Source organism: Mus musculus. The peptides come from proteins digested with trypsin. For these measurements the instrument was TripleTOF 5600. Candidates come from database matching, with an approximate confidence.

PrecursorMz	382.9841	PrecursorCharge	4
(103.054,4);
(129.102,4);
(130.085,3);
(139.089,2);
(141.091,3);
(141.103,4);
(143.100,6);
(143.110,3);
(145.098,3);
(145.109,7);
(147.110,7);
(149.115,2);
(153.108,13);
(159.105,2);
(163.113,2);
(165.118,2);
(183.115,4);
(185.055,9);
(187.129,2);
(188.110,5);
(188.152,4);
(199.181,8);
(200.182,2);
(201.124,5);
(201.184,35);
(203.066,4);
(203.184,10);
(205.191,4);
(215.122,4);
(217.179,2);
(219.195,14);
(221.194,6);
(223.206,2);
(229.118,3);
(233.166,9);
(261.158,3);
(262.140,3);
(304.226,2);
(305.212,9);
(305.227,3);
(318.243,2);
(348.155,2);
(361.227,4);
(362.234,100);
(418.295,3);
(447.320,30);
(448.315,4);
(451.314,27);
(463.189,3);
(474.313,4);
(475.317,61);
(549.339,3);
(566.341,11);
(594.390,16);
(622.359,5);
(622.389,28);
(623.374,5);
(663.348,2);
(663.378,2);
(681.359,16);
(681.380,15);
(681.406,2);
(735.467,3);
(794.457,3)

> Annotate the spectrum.
201.124 -> ID-CO internal, 229.118 -> ID internal, 233.166 -> LF-CO internal, 261.158 -> LF internal, 305.212 -> whole tag, 362.234 -> b1+, 447.320 -> a2+, 451.314 -> y1+, 475.317 -> b2+, 566.341 -> y2+, 594.390 -> a3+, 622.389 -> b3+, 681.380 -> y3+, 735.467 -> b4+, 794.457 -> y4+

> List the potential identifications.
1. [+304.2054]-GLFIIDDK[+304.2054], 99%

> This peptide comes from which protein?
Peroxiredoxin-1 (Prdx1, P35700), residues 129 to 136 (shared; other genes: 1).

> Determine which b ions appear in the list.
b1, b2, b3 and b4.

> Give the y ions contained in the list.
y1, y2, y3 and y4.

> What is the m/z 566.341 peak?
What appears at m/z 566.341 is y2+, namely the last 2 residues (DK), charge 1+.